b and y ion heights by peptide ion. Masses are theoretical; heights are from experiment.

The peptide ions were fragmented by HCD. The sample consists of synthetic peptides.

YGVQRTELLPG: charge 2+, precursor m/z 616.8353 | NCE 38
1060.579	10.00 b9
947.495	20.00 b8
834.410	27.00 b7
785.452	1.00 y7
705.368	1.00 b6
604.320	3.00 b5
417.709	1.00 b7++
286.176	2.00 y3
221.092	3.00 b2
173.092	100.00 y2

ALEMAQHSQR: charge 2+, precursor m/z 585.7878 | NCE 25
996.457	12.00 b9
986.447	39.99 y8
857.405	37.99 y7
781.366	18.01 b7
726.364	54.98 y6
655.327	50.00 y5
644.307	12.00 b6
550.269	18.01 y9++
527.268	50.98 y4
516.249	18.99 b5
493.727	100.00 y8++
429.206	60.99 y7++
390.210	29.00 y3
314.171	43.99 b3
185.128	38.99 b2
175.119	27.00 y1

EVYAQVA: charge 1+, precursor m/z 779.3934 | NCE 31
690.346	13.83 b6
591.277	46.80 b5
463.219	53.17 b4
392.182	88.28 b3
317.182	22.34 y3
229.118	100.00 b2
189.123	11.70 y2

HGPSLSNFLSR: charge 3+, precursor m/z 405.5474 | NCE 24
840.400	8.00 b8
723.378	20.00 y6
693.331	41.99 b7
636.346	41.99 y5
579.289	18.01 b6
522.303	62.99 y4
492.257	60.01 b5
420.704	4.00 b8++
379.172	60.99 b4
375.235	100.00 y3
362.193	1.00 y6++
347.169	1.00 b7++
318.677	2.00 y5++
290.148	7.00 b6++
262.151	81.01 y2
261.655	9.00 y4++
246.632	1.00 b5++
195.088	8.00 b2
188.121	2.00 y3++
175.119	12.00 y1